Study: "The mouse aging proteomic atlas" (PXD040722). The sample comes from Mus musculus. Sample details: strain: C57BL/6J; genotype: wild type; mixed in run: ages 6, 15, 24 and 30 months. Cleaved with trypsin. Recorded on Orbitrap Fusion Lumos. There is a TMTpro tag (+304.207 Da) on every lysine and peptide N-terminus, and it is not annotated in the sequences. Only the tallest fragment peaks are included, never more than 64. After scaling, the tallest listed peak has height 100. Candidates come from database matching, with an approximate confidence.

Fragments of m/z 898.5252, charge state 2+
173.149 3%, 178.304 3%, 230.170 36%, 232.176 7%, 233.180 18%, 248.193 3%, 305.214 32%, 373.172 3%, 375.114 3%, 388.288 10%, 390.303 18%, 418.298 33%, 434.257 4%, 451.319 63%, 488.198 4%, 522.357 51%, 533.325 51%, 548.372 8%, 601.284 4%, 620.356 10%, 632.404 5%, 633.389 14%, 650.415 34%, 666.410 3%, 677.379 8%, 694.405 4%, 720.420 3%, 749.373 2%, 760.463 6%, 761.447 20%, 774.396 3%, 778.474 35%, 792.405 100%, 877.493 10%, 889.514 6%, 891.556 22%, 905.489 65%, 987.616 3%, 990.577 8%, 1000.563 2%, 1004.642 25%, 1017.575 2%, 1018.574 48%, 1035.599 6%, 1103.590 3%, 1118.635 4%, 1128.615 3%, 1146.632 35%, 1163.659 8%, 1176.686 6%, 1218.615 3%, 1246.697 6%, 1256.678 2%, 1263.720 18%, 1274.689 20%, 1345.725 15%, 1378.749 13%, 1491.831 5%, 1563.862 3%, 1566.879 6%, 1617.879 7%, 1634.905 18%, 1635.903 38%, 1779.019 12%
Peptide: LDSGDLLQQAK
ID confidence: 0.99
Chemical formula: C66[13C]14H136N16[15N]4O25
Calculated monoisotopic mass: 1795.0337 Da
Matched intensity: 78%
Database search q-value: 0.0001
Protein match: Nicotinate phosphoribosyltransferase (Naprt, Q8CC86)
Taxon: Mus musculus
Peak labels: y(1) (451.319), y(2) (522.357), y(3) (650.415), y(4) (778.474), y(5) (891.556), y(6) (1004.642), y(8) (1176.686), y(9) (1263.720), y(10) (1378.749), b(1) (418.298), b(2) (533.325), b(3) (620.356), b(4) (677.379), b(5) (792.405), b(6) (905.489), b(7) (1018.574), b(8) (1146.632), b(9) (1274.689), b(10) (1345.725), y(3)-H2O (632.404), y(3)-NH3 (633.389), y(4)-H2O (760.463), y(4)-NH3 (761.447), y(6)-NH3 (987.616), y(9)-NH3 (1246.697), b(5)-H2O (774.396), b(7)-H2O (1000.563), b(8)-H2O (1128.615), b(9)-H2O (1256.678), a(1) (390.303), a(6) (877.493), a(7) (990.577), a(8) (1118.635), precursor-H2O++ (889.514), internal SGDL (373.172), internal DSGD (375.114), cleaved tag (305.214)